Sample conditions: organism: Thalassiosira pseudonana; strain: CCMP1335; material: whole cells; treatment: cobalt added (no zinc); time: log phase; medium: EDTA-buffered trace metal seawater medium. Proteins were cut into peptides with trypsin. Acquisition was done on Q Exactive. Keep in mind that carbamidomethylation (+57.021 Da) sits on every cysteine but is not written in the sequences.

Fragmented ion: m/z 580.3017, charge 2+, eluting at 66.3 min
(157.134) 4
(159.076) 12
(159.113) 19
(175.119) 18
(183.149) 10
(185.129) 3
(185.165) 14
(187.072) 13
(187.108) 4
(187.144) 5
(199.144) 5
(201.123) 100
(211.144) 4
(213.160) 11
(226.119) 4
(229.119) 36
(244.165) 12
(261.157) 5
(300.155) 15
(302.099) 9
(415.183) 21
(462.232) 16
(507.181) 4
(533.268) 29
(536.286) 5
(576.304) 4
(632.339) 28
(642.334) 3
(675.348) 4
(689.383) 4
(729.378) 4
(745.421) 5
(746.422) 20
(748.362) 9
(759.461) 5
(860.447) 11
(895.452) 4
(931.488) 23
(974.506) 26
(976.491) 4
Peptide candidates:
1) DIADIVAGSGNK (near certain, 99%)
Modifications: none
Precursor error: +0.7 ppm
Bonds covered: 7 of 11
Protein: Prohibitin (THAPSDRAFT_17349, B8BS69)
Neutral mass: 1158.589 Da
Fragment ions:
261.157 → y2+
462.232 → y5+
533.268 → y6+
632.339 → y7+
745.421 → y8+
860.447 → y9+
931.488 → y10+
229.119 → b2+
300.155 → b3+
415.183 → b4+
201.123 → a2+
157.134 → IA-CO internal
159.076 → AD-CO internal
185.129 → IA internal
185.165 → IV-CO internal
187.072 → AD internal
213.160 → IV internal